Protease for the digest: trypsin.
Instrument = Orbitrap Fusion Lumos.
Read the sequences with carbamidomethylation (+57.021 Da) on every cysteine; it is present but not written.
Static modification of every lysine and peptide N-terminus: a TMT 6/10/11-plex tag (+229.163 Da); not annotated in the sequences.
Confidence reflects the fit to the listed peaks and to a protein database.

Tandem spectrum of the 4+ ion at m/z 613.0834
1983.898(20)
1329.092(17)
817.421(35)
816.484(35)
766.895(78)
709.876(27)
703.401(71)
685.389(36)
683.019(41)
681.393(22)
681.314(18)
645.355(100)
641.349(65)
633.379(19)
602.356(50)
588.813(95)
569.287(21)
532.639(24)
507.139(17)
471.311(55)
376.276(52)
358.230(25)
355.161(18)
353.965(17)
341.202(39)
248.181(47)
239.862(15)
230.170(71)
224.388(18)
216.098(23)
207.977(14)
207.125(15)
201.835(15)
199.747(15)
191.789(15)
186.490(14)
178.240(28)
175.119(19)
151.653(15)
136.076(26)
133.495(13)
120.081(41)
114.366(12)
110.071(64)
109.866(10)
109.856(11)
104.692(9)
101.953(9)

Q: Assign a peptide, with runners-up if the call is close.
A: QLMTLTNELSQARDENK
Reliability: 99%

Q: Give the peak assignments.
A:
internal TN	216.10
whole tag	230.17
b(1)	358.23
y(1)	376.28
b(2)	471.31
y(8)++	588.81
b(3)	602.36
y(9)++	645.36
b(4)-H2O	685.39
b(4)	703.40
y(10)++	709.88
y(11)++	766.90
b(5)	816.48
y(12)++	817.42

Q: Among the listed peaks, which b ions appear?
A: b1, b2, b3, b4 and b5.

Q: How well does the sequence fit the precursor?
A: Theory gives m/z 613.0835; the error is then -0.1 ppm.

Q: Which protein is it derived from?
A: FERM domain-containing protein (EZR, A0ABI7YBG6), residues 530 to 546.